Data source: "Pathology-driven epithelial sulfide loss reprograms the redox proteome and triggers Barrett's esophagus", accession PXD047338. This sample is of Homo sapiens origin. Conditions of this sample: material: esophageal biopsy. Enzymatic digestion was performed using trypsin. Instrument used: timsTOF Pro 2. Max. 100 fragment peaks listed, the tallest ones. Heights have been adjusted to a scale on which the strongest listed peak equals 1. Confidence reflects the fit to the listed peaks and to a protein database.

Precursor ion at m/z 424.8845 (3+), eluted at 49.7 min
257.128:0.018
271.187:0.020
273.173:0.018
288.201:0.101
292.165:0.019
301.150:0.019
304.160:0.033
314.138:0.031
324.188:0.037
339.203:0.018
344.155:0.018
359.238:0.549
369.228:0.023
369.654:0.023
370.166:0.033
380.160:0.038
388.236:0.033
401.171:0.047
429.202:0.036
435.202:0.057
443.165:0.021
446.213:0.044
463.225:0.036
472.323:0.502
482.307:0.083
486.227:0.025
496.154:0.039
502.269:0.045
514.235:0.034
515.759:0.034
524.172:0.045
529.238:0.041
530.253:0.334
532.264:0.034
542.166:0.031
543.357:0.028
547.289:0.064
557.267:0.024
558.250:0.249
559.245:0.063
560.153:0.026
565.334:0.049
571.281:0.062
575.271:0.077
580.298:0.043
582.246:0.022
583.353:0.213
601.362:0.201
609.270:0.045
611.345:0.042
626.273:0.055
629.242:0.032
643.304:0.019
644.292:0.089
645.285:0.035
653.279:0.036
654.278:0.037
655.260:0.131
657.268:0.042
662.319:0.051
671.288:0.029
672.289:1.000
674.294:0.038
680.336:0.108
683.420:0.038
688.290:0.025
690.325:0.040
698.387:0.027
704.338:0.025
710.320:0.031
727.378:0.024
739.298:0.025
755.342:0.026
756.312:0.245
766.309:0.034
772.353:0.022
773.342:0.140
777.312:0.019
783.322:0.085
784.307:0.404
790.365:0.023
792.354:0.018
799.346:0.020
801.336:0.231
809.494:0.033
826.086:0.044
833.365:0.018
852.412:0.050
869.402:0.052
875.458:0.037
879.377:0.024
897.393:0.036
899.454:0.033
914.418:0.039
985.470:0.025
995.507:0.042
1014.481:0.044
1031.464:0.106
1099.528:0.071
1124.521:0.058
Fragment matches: nothing assigned
Proposed peptide: unknown
Measured neutral mass: 1271.632 Da